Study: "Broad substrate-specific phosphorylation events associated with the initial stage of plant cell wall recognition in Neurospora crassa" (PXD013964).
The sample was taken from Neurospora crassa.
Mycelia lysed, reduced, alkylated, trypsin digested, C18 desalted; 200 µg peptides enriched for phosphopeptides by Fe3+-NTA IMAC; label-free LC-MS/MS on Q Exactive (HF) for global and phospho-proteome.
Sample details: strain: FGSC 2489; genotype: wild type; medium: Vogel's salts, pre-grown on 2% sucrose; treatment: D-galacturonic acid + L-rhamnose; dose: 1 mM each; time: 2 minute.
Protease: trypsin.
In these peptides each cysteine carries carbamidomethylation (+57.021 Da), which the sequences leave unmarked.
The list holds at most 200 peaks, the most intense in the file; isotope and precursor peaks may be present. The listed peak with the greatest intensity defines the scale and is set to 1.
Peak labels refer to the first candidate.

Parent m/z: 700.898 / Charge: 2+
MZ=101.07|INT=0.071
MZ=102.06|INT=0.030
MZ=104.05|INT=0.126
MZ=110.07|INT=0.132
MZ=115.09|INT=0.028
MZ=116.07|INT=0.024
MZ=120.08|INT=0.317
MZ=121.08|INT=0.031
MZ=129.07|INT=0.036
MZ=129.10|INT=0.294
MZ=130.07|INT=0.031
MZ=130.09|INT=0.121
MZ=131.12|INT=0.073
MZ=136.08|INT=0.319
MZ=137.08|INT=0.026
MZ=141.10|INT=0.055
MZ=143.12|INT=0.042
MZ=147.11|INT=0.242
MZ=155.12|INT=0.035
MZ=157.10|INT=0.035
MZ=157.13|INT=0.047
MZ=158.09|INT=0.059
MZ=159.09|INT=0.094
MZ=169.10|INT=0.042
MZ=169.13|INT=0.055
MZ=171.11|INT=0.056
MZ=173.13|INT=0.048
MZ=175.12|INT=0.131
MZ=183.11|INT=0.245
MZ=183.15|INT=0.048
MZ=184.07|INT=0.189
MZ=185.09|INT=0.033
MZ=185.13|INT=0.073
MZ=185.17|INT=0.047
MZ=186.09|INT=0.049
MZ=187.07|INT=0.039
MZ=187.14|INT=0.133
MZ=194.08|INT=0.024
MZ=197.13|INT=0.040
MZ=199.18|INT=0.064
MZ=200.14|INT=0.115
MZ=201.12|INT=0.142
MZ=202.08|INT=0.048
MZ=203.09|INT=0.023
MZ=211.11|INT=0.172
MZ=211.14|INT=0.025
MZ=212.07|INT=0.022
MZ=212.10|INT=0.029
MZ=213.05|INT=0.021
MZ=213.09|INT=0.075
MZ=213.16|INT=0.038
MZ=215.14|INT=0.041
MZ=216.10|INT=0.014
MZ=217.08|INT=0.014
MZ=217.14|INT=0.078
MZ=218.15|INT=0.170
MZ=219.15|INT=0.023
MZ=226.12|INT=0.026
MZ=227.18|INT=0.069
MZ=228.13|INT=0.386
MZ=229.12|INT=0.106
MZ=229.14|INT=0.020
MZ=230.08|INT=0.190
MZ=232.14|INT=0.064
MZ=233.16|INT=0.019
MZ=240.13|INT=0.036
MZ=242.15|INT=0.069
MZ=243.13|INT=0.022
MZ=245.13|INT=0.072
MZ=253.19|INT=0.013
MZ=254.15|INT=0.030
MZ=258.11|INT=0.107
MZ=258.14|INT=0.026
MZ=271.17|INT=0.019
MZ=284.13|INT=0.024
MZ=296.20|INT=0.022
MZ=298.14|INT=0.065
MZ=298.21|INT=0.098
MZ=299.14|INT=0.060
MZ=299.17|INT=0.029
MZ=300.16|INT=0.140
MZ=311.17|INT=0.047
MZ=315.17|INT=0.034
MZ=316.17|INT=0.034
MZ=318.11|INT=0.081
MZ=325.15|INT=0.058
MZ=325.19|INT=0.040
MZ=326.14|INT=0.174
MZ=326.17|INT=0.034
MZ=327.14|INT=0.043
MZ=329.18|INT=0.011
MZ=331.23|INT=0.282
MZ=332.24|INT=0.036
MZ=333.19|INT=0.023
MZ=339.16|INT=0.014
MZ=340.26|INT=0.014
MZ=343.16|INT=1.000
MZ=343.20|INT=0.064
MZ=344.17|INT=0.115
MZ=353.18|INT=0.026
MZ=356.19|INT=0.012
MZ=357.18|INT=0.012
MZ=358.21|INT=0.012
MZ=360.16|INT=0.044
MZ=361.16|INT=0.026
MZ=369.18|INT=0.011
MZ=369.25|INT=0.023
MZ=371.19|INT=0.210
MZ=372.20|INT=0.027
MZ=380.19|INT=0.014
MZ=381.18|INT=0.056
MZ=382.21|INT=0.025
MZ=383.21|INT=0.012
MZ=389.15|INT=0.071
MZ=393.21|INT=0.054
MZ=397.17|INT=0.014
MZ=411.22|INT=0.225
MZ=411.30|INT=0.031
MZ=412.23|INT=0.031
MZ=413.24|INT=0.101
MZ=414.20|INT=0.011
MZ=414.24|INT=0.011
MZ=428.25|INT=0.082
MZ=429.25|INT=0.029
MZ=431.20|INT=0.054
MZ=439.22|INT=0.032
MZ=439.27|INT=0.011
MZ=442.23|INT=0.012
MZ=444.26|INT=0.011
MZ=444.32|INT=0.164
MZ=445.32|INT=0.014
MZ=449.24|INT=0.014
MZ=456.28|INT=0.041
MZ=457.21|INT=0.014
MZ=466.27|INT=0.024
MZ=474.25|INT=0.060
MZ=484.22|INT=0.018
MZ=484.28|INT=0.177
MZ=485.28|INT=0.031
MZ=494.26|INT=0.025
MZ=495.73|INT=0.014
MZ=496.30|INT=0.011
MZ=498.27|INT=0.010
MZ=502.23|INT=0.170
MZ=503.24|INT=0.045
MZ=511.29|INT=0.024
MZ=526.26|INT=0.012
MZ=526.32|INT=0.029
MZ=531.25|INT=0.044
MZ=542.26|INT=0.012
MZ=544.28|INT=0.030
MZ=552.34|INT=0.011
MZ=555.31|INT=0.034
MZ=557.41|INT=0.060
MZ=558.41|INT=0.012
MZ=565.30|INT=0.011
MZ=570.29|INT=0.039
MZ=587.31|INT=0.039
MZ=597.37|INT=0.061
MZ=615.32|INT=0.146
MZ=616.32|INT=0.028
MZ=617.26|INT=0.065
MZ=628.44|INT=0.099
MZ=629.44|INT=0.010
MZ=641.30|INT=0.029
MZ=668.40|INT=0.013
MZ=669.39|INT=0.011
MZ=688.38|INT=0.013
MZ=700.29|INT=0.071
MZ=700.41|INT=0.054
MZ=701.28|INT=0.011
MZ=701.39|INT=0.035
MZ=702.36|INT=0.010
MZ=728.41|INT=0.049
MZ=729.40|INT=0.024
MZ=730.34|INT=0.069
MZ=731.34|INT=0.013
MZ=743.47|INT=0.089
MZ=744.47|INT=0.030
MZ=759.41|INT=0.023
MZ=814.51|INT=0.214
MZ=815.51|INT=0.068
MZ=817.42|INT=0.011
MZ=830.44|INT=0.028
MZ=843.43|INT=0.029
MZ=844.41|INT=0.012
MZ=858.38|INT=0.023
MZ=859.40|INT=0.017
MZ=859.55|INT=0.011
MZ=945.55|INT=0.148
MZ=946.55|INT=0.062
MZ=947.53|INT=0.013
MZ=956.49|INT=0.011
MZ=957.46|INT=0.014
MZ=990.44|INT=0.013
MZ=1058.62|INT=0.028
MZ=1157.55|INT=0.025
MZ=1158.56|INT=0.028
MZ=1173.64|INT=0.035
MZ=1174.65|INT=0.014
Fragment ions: 104.05 (imm M), 129.10 (y1-H2O+), 130.09 (y1-NH3+), 147.11 (y1+), 200.14 (a2+), 201.12 (y2-NH3+), 211.11 (b2-NH3+), 218.15 (y2+), 219.15 (y2+ isotope), 228.13 (b2+), 229.14 (b2+ isotope), 258.11 (int. ADA), 298.21 (int. ALI), 300.16 (int. DAL), 315.17 (a3+), 318.11 (int. MAD), 325.15 (b3-H2O+), 326.14 (b3-NH3+), 327.14 (b3-NH3+ isotope), 331.23 (y3+), 332.24 (y3+ isotope), 340.26 (int. LIL), 343.16 (b3+), 344.17 (b3+ isotope), 360.16 (int. DLM), 371.19 (int. ADAL), 372.20 (int. ADAL isotope), 389.15 (int. MADA), 411.30 (int. ALIL), 413.24 (int. DALI), 414.24 (int. DALI isotope), 431.20 (int. DLMA), 439.22 (b4-NH3+), 444.32 (y4+), 445.32 (y4+ isotope), 557.41 (y5+), 558.41 (y5+ isotope), 628.44 (y6+), 629.44 (y6+ isotope), 641.30 (b6-NH3+), 743.47 (y7+), 744.47 (y7+ isotope), 814.51 (y8+), 815.51 (y8+ isotope), 945.55 (y9+), 946.55 (y9+ isotope), 1058.62 (y10+)
Sequence: LNDLMADALILAK, 0.99
Modifications: none
Intensity explained: 44%
Cleavages seen: 11 of 12
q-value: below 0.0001
Protein match: Glycylpeptide N-tetradecanoyltransferase (gtt-1, Q7S3C8)
Order not shown by the fragments: L1-N2